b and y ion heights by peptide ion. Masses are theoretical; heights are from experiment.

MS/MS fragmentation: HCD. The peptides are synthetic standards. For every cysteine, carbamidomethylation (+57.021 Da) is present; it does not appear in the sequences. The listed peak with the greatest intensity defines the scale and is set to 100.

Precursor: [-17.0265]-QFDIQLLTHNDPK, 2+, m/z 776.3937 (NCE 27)
[244.166,100][y2] [1308.622,62][b11] [711.342,18][y6] [824.426,17][y7] [937.510,14][y8] [487.219,13][b4] [728.361,12][b6] [615.277,11][b5]
[1065.569,9][y9] [610.294,6][y5] [589.830,5][y10++] [147.113,4][y1] [374.135,4][b3] [473.235,4][y4] [533.288,3][y9++] [647.344,2][y11++]
[841.445,2][b7] [942.493,2][b8] [1079.552,2][b9] [1193.595,2][b10] [259.108,1][b2]

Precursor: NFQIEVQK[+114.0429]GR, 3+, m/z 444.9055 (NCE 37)
[232.140,100][y2] [602.337,61][y4] [474.278,52][y3] [830.448,47][y6] [701.405,43][y5] [390.177,27][b3] [175.119,23][y1] [262.119,14][b2]
[943.532,14][y7] [503.261,6][b4] [351.206,3][y5++]

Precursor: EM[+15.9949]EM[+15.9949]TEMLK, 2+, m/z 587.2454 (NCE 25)
[897.406,100][y7] [621.328,85][y5] [147.113,80][y1] [260.197,51][y2] [391.237,48][y3] [768.363,43][y6] [520.280,32][y4] [522.724,25][y8++]
[277.085,24][b2] [449.206,17][y7++] [406.128,2][b3] [783.254,2][b6]

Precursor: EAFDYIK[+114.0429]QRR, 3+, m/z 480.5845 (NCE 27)
[546.799,100][y7++] [489.286,64][y6++] [620.333,58][y8++] [407.754,21][y5++] [351.212,9][y4++] [655.852,9][y9++] [201.087,3][b2] [175.119,2][y1]

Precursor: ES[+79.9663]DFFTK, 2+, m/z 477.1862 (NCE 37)
[248.160,100][y2] [147.113,65][y1] [395.229,49][y3] [542.297,19][y4] [657.324,4][y5] [271.652,1][y4++]

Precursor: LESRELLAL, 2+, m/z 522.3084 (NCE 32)
[841.478,100][b7] [728.394,73][b6] [203.139,59][y2] [132.102,55][y1] [912.515,53][b8] [801.483,37][y7] [615.310,18][b5] [930.525,15][y8]
[243.134,11][b2] [486.267,9][b4] [364.701,8][b6++] [316.223,3][y3] [421.243,3][b7++] [308.158,2][b5++] [714.451,2][y6] [456.761,1][b8++]

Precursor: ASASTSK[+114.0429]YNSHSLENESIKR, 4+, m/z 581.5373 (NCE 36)
[788.889,100][y13++] [159.076,79][b2] [1075.574,70][y9] [746.416,67][y6] [175.119,65][y1] [875.458,60][y7] [953.474,60][y15++] [503.330,59][y4]
[988.542,50][y8] [650.336,48][y11++] [707.358,41][y12++] [909.958,33][y14++] [635.985,23][y15+++] [303.214,21][y2] [606.820,21][y10++] [526.262,19][y13+++]
[416.298,18][y3] [252.169,17][y4++] [632.373,17][y5] [373.711,16][y6++] [538.291,15][y9++] [1003.998,12][y16++] [1047.514,11][y17++]

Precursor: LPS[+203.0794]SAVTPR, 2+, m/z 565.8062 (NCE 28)
[543.325,100][y5] [630.357,82][y6] [211.144,65][b2] [472.288,53][y4] [373.219,52][y3] [920.468,42][y7] [272.172,25][y2] [509.264,10][y8++]
[175.119,6][y1]

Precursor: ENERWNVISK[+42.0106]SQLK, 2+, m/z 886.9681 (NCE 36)
[1041.511,100][b8] [928.427,94][b7] [260.197,81][y2] [1128.543,78][b9] [147.113,66][y1] [475.287,57][y4] [829.359,48][b6] [732.425,38][y6]
[529.237,31][b4] [1385.681,27][b11] [845.509,25][y7] [1513.739,24][b12] [1298.649,23][b10] [645.393,20][y5] [388.255,10][y3] [244.093,7][b2]
[715.316,7][b5] [464.717,6][b7++]